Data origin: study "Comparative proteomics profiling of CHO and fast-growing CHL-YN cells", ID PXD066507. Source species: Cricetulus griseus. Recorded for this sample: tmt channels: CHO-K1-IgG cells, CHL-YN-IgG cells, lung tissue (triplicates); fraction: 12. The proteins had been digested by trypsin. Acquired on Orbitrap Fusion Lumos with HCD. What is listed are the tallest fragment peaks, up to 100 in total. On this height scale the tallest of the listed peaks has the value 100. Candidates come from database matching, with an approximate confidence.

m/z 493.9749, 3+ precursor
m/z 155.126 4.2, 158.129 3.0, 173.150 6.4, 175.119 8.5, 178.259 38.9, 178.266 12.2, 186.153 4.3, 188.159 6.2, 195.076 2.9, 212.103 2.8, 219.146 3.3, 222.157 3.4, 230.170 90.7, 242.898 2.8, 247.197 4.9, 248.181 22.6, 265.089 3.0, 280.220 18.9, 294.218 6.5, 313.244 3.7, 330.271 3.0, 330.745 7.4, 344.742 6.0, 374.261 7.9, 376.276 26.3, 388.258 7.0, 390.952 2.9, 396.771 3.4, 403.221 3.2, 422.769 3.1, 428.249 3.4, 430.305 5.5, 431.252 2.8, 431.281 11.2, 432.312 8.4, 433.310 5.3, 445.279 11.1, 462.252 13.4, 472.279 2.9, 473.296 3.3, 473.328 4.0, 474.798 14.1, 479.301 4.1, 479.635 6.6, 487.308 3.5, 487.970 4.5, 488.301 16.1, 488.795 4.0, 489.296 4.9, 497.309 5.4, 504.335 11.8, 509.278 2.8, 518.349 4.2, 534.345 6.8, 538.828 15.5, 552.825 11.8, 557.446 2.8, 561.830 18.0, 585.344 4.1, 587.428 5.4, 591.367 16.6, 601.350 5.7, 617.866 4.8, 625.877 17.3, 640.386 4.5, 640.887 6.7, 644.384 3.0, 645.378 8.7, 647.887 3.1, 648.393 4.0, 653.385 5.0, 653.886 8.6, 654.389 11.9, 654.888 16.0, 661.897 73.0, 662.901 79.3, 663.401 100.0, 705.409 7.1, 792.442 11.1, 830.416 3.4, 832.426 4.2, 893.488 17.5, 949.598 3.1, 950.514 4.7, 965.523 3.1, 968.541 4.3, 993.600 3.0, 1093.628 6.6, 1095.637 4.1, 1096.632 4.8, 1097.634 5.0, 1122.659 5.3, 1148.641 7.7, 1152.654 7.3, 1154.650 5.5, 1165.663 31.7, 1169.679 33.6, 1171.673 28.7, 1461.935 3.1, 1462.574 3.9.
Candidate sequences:
- [+229.1629]-K[+229.1629]TSNSQK[+229.1629] (confidence 90%)
PTMs: a TMT 6/10/11-plex tag on the N-terminus, a TMT 6/10/11-plex tag on K1 and a TMT 6/10/11-plex tag on K7; Chemical formula: C55[13C]12H117N14[15N]3O19; Calculated monoisotopic mass: 1478.9025 Da; Backbone bonds with an ion: 6 of 6; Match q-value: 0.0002; Precursor neutral mass: 1478.903 Da; Residues whose order the peaks leave open: none
Matched peaks: 230.170 [intact tag]; 294.218 [b1++]; 344.742 [b2++]; 376.276 [y1]; 388.258 [b3++]; 445.279 [b4++]; 487.308 [y2-NH3]; 487.970 [parent-H2O+++]; 488.301 [parent-NH3+++]; 488.795 [b5++]; 489.296 [b5++ M+1]; 504.335 [y2]; 552.825 [b6++]; 587.428 [b1]; 591.367 [y3]; 705.409 [y4]; 792.442 [y5]; 893.488 [y6]